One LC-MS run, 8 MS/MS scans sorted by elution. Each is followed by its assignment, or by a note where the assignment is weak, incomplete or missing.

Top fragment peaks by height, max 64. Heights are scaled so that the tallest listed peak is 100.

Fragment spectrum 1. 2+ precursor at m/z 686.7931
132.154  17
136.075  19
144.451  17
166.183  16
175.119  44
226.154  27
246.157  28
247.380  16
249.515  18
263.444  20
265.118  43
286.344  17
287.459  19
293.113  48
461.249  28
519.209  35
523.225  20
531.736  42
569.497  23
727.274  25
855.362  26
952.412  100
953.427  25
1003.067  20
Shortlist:
#1 YEQPKC[Trioxidation]DNTAR, 90%
Modified residues: trioxidation on C6
Chemical formula: C54H85N17O23S
Theoretical neutral mass: 1371.5725 Da
Matched intensity: 62%
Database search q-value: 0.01
Residues the ladder does not order: Y1-E2, C6-D7, N8-T9
Fragment annotation:
m/z 175.119: y1
m/z 246.157: y2
m/z 461.249: y4
m/z 727.274: y6
m/z 855.362: y7
m/z 952.412: y8
m/z 293.113: b2
m/z 531.736: y9-H2O++
m/z 265.118: a2
m/z 226.154: internal PK
m/z 136.075: imm. Y

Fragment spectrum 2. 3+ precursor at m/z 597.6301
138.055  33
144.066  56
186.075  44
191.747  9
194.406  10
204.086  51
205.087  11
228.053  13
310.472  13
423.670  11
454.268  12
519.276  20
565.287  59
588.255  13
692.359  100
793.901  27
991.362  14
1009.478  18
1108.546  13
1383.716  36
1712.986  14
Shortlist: unassigned

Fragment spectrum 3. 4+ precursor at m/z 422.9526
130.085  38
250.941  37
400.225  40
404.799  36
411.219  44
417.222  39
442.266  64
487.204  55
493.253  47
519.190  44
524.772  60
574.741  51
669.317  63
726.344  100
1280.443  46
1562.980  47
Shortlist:
#1 AKLEVSSSC[Carbamidomethyl]GPQC[Carbamidomethyl]HK at M+1, 85%
Modified residues: carbamidomethylation on C9 and carbamidomethylation on C13
Chemical formula: C68H114N22O24S2
Theoretical neutral mass: 1686.7818 Da
Matched intensity: 39%
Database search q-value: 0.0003
Residues the ladder does not order: A1-E4, V5-S7, S8-C9, P11-K15
Fragment annotation:
m/z 669.317: y5
m/z 726.344: y6
m/z 487.204: y8++
m/z 442.266: b4
m/z 130.085: y1-NH3

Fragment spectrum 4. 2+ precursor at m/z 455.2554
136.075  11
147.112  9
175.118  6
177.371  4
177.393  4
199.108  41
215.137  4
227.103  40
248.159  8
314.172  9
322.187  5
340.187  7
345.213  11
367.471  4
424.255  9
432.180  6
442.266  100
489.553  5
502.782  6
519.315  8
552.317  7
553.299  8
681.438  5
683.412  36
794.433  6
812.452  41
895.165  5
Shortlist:
#1 PELQPPTK, 99%
Modified residues: none
Chemical formula: C41H68N10O13
Theoretical neutral mass: 908.4967 Da
Matched intensity: 80%
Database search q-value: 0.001
Residues the ladder does not order: none
Fragment annotation:
m/z 147.112: y1
m/z 248.159: y2
m/z 345.213: y3
m/z 442.266: y4
m/z 683.412: y6
m/z 812.452: y7
m/z 227.103: b2
m/z 340.187: b3
m/z 424.255: y4-H2O
m/z 552.317: y5-H2O
m/z 553.299: y5-NH3
m/z 794.433: y7-H2O
m/z 199.108: a2

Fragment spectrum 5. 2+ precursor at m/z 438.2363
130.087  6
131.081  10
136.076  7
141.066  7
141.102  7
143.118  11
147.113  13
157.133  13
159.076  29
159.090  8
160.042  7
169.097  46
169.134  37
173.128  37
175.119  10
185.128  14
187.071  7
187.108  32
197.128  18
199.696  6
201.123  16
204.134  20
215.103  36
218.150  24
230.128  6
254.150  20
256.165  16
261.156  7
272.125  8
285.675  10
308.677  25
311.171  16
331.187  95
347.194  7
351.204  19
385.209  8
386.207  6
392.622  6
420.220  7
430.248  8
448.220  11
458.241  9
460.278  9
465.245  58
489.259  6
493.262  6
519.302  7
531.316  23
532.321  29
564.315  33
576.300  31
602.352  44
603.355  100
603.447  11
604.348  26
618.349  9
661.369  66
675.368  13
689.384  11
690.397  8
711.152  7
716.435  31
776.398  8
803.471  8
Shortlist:
#1 WASLAEAK, 90%
Modified residues: none
Chemical formula: C40H62N10O12
Theoretical neutral mass: 874.4549 Da
Matched intensity: 11%
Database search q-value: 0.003
Residues the ladder does not order: none
Fragment annotation:
m/z 147.113: y1
m/z 218.150: y2
m/z 347.194: y3
m/z 531.316: y5
m/z 618.349: y6
m/z 689.384: y7
m/z 458.241: b4
m/z 130.087: y1-NH3
m/z 201.123: y2-NH3
m/z 230.128: a2
m/z 430.248: a4
m/z 159.090: imm. W

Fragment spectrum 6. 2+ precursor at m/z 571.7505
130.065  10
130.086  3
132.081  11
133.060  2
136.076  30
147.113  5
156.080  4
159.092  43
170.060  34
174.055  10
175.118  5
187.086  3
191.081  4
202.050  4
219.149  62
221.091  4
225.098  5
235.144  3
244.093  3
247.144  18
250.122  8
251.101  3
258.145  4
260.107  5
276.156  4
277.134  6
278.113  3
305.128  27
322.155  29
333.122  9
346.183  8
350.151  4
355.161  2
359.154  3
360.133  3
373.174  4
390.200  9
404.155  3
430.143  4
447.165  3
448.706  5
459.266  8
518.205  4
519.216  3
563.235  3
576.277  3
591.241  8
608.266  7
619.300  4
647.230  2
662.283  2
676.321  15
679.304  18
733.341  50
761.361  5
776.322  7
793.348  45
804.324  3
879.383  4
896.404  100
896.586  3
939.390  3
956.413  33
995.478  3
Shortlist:
#1 WYNAW[Dioxidation]NEK, 90%
Modified residues: dioxidation on W5
Chemical formula: C53H67N13O16
Theoretical neutral mass: 1141.4829 Da
Matched intensity: 37%
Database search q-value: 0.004
Residues the ladder does not order: none
Fragment annotation:
m/z 147.113: y1
m/z 276.156: y2
m/z 390.200: y3
m/z 608.266: y4
m/z 679.304: y5
m/z 793.348: y6
m/z 956.413: y7
m/z 350.151: b2
m/z 130.086: y1-NH3
m/z 258.145: y2-H2O
m/z 373.174: y3-NH3
m/z 591.241: y4-NH3
m/z 662.283: y5-NH3
m/z 776.322: y6-NH3
m/z 939.390: y7-NH3
m/z 447.165: b3-NH3
m/z 518.205: b4-NH3
m/z 322.155: a2
m/z 563.235: parent-NH3++
m/z 404.155: internal NAW[Dioxidation]
m/z 136.076: imm. Y
m/z 159.092: imm. W

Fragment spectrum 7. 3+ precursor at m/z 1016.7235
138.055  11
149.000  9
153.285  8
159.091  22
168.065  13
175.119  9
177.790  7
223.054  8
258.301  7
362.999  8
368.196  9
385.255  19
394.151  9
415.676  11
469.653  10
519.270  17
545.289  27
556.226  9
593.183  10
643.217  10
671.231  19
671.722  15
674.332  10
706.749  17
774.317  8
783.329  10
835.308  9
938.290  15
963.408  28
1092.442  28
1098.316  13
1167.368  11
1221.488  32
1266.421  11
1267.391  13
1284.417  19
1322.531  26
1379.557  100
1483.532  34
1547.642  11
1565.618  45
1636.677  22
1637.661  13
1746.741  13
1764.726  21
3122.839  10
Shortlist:
#1 HRM[Oxidation]DAC[Carbamidomethyl]C[Trioxidation]C[Carbamidomethyl]SVGAAWGTEEC[Carbamidomethyl]EEC[Carbamidomethyl]PLR, 85%
#2 H[Oxidation]RMDAC[Carbamidomethyl]C[Trioxidation]C[Carbamidomethyl]SVGAAWGTEEC[Carbamidomethyl]EEC[Carbamidomethyl]PLR, 5%
Modified residues: oxidation on M3, carbamidomethylation on C6, trioxidation on C7, carbamidomethylation on C8, carbamidomethylation on C19 and carbamidomethylation on C22
Chemical formula: C117H182N38O46S6
Theoretical neutral mass: 3047.1395 Da
Matched intensity: 79%
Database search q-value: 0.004
Residues the ladder does not order: H1-D4, A5-C6, C19-E20, P23-L24
Fragment annotation for the first candidate:
m/z 175.119: y1
m/z 385.255: y3
m/z 545.289: y4
m/z 674.332: y5
m/z 963.408: y7
m/z 1092.442: y8
m/z 1221.488: y9
m/z 1322.531: y10
m/z 1379.557: y11
m/z 1565.618: y12
m/z 783.329: y12++
m/z 1636.677: y13
m/z 1764.726: y15
m/z 556.226: b4
m/z 394.151: b6++
m/z 938.290: b7
m/z 469.653: b7++
m/z 1098.316: b8
m/z 593.183: b9++
m/z 1284.417: b10
m/z 671.231: b11++
m/z 706.749: b12++
m/z 1483.532: b13
m/z 835.308: b14++
m/z 1547.642: y12-H2O
m/z 774.317: y12-H2O++
m/z 1746.741: y15-H2O
m/z 1266.421: b10-H2O
m/z 1267.391: b10-NH3
m/z 159.091: imm. W

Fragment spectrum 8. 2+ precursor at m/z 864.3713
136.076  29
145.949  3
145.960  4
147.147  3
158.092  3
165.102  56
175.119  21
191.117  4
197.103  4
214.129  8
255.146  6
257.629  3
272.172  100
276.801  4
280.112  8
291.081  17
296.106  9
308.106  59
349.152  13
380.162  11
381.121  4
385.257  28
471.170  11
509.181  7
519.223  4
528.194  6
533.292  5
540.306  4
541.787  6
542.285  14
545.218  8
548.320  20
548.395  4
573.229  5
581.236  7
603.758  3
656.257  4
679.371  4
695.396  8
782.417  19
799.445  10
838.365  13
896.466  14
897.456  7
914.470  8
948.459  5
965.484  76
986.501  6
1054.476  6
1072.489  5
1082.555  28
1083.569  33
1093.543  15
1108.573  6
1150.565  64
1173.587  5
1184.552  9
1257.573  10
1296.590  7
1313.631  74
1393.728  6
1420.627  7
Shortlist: none found

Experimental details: Organism: Mus musculus. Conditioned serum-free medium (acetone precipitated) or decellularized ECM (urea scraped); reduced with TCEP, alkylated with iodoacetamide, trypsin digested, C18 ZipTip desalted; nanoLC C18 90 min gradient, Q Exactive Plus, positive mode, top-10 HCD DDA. Peptides were generated by digestion with trypsin. Tandem mass spectra were obtained by HCD.